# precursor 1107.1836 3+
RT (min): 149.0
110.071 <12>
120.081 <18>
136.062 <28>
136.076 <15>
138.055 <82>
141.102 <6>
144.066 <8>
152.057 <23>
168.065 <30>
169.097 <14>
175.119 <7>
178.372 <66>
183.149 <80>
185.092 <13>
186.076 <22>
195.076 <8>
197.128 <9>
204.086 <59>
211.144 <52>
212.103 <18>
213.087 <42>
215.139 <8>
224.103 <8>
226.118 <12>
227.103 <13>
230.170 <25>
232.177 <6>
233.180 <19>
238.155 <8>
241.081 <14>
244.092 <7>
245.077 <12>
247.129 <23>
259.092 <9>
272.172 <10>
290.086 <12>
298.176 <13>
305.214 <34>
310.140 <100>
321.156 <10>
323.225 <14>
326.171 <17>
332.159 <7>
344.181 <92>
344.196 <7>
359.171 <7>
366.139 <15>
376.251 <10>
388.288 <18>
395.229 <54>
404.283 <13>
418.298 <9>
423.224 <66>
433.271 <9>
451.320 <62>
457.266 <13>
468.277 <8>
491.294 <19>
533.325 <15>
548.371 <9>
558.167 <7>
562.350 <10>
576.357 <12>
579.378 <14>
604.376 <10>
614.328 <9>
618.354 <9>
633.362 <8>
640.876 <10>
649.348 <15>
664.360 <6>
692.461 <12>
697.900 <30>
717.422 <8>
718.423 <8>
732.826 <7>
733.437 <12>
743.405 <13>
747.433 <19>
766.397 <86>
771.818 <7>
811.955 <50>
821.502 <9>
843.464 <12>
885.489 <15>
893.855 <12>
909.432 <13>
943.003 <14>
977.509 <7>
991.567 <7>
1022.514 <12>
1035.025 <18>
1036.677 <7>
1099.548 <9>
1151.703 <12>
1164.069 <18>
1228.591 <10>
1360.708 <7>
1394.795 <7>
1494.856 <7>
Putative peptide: (tmtpro)-WIK(tmtpro)DENVEFDS(ph)DEEEPPDLPLD
Certainty: 99%
PTMs: a TMTpro tag on the N-terminus, a TMTpro tag on K3 and phosphorylation on S11
Molecular formula: C132[13C]14H218N27[15N]4O54P
Theoretical neutral mass: 3318.5354 Da
Precursor mass error: -1.9 ppm
Matched intensity: 37%
Protein match: Sodium channel modifier 1 (Scnm1, Q8K136)
Taxon: Mus musculus
Interpreted peaks:
120.081: Imm-F
247.129: y(2)+
305.214: cleaved tag
310.140: PPD internal
326.171: y(3)-H2O+
344.181: y(3)+
423.224: PPDL internal
457.266: y(4)+
491.294: b(1)+
576.357: b(4)++
604.376: b(2)+
633.362: PPDLPL internal
640.876: b(5)++
697.900: b(6)++
747.433: b(7)++
766.397: y(7)+
811.955: b(8)++
885.489: b(9)++
943.003: b(10)++
977.509: b(11)-H3PO4++
1035.025: b(12)-H3PO4++
1036.677: b(3)+
1099.548: b(13)-H3PO4++
1151.703: b(4)+
1164.069: b(14)-H3PO4++
1228.591: b(15)-H3PO4++
1394.795: b(6)+

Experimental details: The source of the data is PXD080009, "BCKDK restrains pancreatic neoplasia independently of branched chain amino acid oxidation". The biological material was derived from Mus musculus. Sample details: material: pancreas tissue; extract: phosphopeptide enrichment (Fe-NTA). The proteins had been digested by trypsin. Instrument and fragmentation method: Orbitrap Fusion Lumos, HCD.